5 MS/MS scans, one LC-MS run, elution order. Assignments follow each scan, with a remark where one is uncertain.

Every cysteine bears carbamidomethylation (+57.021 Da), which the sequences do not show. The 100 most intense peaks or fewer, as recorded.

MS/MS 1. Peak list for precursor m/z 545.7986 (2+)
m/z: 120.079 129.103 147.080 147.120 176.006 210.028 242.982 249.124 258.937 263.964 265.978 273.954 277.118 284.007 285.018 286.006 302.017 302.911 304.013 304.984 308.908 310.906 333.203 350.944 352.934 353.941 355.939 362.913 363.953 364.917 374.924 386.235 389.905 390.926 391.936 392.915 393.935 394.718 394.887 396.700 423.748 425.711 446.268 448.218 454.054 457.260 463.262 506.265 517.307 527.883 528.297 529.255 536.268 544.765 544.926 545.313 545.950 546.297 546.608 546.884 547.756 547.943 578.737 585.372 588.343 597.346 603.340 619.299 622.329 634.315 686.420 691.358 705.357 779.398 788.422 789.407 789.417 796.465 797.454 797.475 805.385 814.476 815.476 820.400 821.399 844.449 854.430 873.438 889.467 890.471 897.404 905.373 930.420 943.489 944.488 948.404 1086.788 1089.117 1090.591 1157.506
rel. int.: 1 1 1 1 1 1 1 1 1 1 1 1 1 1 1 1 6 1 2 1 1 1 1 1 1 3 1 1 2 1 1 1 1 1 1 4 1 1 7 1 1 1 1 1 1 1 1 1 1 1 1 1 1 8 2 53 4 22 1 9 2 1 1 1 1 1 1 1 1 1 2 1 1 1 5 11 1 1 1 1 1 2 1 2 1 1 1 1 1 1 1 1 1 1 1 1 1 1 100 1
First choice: FEQTKAPAAK (prob. 0.60)
Precursor neutral mass: 1089.583 Da
Peaks accounted for:
- y4, 386.235
- y6, 585.372
- y7, 686.420
- y8, 814.476
- b2, 277.118
- b5, 634.315
- b6, 705.357
- b8, 873.438
- b9, 944.488
- y1-H2O, 129.103
- y8-H2O, 796.465
- y8-NH3, 797.454
- y9-H2O^2, 463.262
- a2, 249.124
- precursor, 1090.591
- imm. F, 120.079
- y8 M+1, 815.476

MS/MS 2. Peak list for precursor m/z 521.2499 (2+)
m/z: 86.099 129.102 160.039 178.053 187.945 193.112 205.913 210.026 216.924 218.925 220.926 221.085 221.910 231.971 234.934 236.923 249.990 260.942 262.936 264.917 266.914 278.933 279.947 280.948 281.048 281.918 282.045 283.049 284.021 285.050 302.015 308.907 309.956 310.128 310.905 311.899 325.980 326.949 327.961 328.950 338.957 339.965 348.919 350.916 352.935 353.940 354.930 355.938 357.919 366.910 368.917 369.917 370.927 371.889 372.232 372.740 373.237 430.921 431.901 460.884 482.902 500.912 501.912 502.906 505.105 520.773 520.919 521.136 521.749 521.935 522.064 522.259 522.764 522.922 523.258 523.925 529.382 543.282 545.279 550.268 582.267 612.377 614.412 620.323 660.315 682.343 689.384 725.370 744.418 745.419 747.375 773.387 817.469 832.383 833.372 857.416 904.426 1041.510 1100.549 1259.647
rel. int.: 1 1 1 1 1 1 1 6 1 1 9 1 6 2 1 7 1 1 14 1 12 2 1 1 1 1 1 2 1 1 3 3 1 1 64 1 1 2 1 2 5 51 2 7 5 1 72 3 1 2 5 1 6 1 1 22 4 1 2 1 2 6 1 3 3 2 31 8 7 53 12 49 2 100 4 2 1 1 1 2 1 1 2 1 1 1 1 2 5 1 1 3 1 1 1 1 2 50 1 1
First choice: HMLDNAQGR (prob. 0.90)
Mods: none
Cleavages seen: 4 of 8
Precursor neutral mass: 1040.485 Da
Peaks accounted for:
- y5, 545.279
- y6, 660.315
- y7, 773.387
- y8, 904.426
- imm. L/I, 86.099

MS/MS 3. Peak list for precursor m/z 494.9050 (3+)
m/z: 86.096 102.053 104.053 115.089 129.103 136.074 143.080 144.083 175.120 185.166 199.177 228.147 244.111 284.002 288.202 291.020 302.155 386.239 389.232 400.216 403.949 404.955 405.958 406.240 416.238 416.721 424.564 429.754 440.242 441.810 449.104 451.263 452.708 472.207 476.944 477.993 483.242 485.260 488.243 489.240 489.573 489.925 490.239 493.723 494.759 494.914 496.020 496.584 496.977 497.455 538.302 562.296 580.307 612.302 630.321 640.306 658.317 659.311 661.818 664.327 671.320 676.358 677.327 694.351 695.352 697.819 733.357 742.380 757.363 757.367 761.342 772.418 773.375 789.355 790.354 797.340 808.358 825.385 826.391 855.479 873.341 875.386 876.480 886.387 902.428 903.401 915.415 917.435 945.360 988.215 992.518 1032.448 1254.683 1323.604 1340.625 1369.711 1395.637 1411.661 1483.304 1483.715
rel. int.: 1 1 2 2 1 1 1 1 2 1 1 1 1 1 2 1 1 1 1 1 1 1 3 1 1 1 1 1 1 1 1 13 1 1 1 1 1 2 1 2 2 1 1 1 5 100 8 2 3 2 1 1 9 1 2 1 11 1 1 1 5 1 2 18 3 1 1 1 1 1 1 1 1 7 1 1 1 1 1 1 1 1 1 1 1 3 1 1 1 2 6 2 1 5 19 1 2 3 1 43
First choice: AATREEMNEYLR (prob. 0.99)
Mods: none
Cleavages seen: 8 of 11
Precursor neutral mass: 1481.693 Da
Peaks accounted for:
- y1, 175.120
- y2, 288.202
- y3, 451.263
- y4, 580.307
- y5, 694.351
- y6, 825.385
- y10, 1340.625
- y11, 1411.661
- b2, 143.080
- b6, 658.317
- b7, 789.355
- b8, 903.401
- b9, 1032.448
- y4-H2O, 562.296
- y5-NH3, 677.327
- y6-NH3, 808.358
- y10-NH3, 1323.604
- y10-H2O^2, 661.818
- y11-NH3^2, 697.819
- b6-H2O, 640.306
- b8-NH3, 886.387
- a6, 630.321
- imm. L/I, 86.096
- imm. M, 104.053
- imm. Y, 136.074
- y5 M+1, 695.352
- b7 M+1, 790.354
- y6 M+1, 826.391

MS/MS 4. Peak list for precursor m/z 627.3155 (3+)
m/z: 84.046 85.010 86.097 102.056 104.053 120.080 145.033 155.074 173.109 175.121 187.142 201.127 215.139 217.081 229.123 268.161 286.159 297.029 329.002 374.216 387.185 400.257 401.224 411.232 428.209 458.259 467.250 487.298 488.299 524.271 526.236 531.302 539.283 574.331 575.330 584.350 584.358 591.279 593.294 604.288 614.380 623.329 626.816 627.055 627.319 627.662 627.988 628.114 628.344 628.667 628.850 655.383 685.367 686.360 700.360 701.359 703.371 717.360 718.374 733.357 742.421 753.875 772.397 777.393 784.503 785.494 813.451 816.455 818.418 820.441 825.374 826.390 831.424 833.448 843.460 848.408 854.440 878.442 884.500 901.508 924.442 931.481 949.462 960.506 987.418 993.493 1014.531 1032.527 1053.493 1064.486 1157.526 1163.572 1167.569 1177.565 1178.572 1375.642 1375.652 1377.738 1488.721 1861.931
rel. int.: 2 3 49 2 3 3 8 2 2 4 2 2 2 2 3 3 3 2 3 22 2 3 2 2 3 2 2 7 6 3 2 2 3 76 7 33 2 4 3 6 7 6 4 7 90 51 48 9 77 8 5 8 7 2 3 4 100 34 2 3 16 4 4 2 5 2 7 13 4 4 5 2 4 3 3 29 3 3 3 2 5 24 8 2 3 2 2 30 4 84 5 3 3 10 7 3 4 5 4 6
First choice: AFDRNLMTDLESLAQR (prob. 0.99)
Mods: none
Cleavages seen: 11 of 15
Precursor neutral mass: 1878.925 Da
Peaks accounted for:
- y1, 175.121
- y3, 374.216
- y4, 487.298
- y5, 574.331
- y6, 703.371
- y7, 816.455
- y8, 931.481
- y9, 1032.527
- y10, 1163.572
- y14^2, 831.424
- b5, 604.288
- b6, 717.360
- b7, 848.408
- b8, 949.462
- b9, 1064.486
- b10, 1177.565
- b13^2, 753.875
- y6-H2O, 685.367
- y6-NH3, 686.360
- y9-H2O, 1014.531
- b12-H2O, 1375.642
- b13-H2O, 1488.721
- precursor^3, 627.319
- int. TD, 217.081
- imm. E-H2O, 84.046
- imm. L/I, 86.097
- imm. E, 102.056
- imm. M, 104.053
- imm. F, 120.080
- y5 M+1, 575.330
- b10 M+1, 1178.572

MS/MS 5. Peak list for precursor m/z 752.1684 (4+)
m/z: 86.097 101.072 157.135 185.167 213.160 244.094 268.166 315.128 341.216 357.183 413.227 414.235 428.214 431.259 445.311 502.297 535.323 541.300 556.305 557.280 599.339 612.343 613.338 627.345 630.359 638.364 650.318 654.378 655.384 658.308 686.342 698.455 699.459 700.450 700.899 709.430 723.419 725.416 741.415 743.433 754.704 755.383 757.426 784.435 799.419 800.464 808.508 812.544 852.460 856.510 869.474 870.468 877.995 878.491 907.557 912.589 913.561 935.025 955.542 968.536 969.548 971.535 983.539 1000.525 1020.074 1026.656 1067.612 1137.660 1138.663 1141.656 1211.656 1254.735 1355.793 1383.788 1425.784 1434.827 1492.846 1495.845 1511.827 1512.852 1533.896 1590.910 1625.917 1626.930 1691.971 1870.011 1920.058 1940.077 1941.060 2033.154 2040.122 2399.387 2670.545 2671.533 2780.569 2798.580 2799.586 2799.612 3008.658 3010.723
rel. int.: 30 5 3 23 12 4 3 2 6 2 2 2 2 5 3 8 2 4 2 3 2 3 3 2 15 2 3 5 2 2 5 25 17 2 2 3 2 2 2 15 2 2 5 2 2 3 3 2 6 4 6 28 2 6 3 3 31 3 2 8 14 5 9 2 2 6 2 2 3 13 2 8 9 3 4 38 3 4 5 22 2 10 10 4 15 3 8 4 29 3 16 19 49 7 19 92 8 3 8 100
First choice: ALLDQLSQVVADQLENGGEITLPGVGKLK (prob. 0.90)
Mods: none
Cleavages seen: 11 of 28
Precursor neutral mass: 3004.644 Da
Peaks accounted for:
- y4, 445.311
- y7, 698.455
- y9, 912.589
- y15, 1511.827
- b5, 541.300
- b6, 654.378
- b7, 741.415
- b8, 869.474
- b9, 968.536
- b10, 1067.612
- b11, 1138.663
- y7-NH3^2, 341.216
- b7-H2O, 723.419
- b8-NH3, 852.460
- a2, 157.135
- imm. L/I, 86.097
- imm. Q, 101.072
- b6 M+1, 655.384
- y7 M+1, 699.459

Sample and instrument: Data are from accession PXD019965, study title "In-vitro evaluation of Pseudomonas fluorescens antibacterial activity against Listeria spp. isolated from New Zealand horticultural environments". Derived from Pseudomonas fluorescens. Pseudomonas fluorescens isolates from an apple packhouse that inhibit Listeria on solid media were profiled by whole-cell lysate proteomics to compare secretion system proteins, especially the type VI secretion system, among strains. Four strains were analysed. Cultures grown 24 h in BHI broth, pelleted; whole-cell lysates urea-denatured, cysteines alkylated with iodoacetamide, trypsin digested; nanoLC-MS/MS on TripleTOF 6600 with information-dependent acquisition, ProteinPilot search against UniProt P. fluorescens. Recorded for this sample: material: cells; medium: BHI broth; time: 24 h growth; extract: whole-cell lysate, tryptic digest. Proteolytic enzyme: trypsin. Instrument: TripleTOF 6600.